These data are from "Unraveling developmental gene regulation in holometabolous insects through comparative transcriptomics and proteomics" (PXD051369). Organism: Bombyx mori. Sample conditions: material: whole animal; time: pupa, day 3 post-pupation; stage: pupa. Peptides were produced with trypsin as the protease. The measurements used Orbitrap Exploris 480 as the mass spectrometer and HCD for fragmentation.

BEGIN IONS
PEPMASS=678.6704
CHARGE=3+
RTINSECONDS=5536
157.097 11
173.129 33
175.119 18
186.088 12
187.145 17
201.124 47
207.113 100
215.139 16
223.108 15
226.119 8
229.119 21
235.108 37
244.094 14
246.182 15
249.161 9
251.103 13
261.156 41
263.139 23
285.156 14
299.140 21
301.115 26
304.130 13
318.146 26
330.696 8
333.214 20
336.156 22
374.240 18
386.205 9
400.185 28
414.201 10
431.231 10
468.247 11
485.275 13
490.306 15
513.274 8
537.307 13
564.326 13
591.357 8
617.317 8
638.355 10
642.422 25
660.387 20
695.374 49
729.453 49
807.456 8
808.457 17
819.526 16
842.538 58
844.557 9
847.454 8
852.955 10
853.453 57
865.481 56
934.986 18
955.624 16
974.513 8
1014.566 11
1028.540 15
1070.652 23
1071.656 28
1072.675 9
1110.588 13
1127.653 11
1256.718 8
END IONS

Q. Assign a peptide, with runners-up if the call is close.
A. SFTLSAGNNNYGLGTYINK (prob. 99%)

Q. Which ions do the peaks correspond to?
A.
261.156: y2
374.240: y3
537.307: y4
638.355: y5
695.374: y6
808.457: y7
865.481: y8
1028.540: y9
235.108: b2
336.156: b3
318.146: b3-H2O
431.231: b4-H2O
207.113: a2
Probable second peptide in the scan: VGQDIISPLVSVK (2+), giving b2 157.097, y2 246.182, b3 285.156, y3 333.214, b4 400.185, y6 642.422, y7 729.453, y8 842.538, y9 955.624, y10 1070.652